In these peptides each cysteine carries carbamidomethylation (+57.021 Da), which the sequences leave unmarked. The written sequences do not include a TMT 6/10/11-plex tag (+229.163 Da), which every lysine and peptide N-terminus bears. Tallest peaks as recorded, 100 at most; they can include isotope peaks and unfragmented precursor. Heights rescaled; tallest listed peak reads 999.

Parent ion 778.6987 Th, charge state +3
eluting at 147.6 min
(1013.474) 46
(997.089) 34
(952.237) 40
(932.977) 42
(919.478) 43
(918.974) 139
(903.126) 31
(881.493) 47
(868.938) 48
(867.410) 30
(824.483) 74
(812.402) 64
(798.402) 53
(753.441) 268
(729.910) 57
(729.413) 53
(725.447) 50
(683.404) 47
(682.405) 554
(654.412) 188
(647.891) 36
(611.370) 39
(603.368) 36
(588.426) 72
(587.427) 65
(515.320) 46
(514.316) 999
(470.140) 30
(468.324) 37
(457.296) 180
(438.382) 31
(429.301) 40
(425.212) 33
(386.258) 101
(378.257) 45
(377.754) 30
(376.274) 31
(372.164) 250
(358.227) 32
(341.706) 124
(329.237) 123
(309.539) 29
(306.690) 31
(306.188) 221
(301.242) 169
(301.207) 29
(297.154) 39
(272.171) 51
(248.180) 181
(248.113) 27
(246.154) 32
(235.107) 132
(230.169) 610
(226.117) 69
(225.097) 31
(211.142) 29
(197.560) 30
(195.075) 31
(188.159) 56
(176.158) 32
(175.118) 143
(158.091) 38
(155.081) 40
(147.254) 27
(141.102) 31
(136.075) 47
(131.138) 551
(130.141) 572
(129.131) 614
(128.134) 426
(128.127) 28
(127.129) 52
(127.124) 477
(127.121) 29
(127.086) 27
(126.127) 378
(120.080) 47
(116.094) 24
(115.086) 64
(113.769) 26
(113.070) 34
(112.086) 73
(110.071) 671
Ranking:
1. VGAGPAAAGNNNEDRLQHS(+79.97)F [very strong]
Mass error: -0.4 ppm
Backbone bonds with an ion: 12 of 19
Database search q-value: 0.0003
From protein: mitogen-activated protein kinase kinase kinase (CHLRE_17g728700v5, A0A2K3CQT2)
Residues: 1564-1583
Organism: Chlamydomonas reinhardtii
Measured neutral mass: 2333.074 Da
Order not shown by the fragments: N10-R15, H18-F20
Fragment annotation:
470.140	y3
329.237	b1
386.258	b2
457.296	b3
514.316	b4
611.370	b5
682.405	b6
753.441	b7
824.483	b8
881.493	b9
812.402	b15++
868.938	b16++
932.977	b17++
235.107	y2-H3PO4
372.164	y3-H3PO4
1013.474	y8-H3PO4
301.242	a1
429.301	a3
654.412	a6
725.447	a7
127.086	int. GP-CO
155.081	int. GP
226.117	int. AGP
297.154	int. AGPA
110.071	H immonium
112.086	R-NH3 immonium
120.080	F immonium
230.169	tag ion
126.127	reporter ion
127.121	reporter ion
127.124	reporter ion
127.129	reporter ion
128.127	reporter ion
128.134	reporter ion
129.131	reporter ion
130.141	reporter ion
131.138	reporter ion
515.320	b4 13C
683.404	b6 13C

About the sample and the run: The specimen is from Chlamydomonas reinhardtii. Sample details: method: TMT 6-plex, Q Exactive Plus. The protease here was trypsin. The data were collected using HCD fragmentation.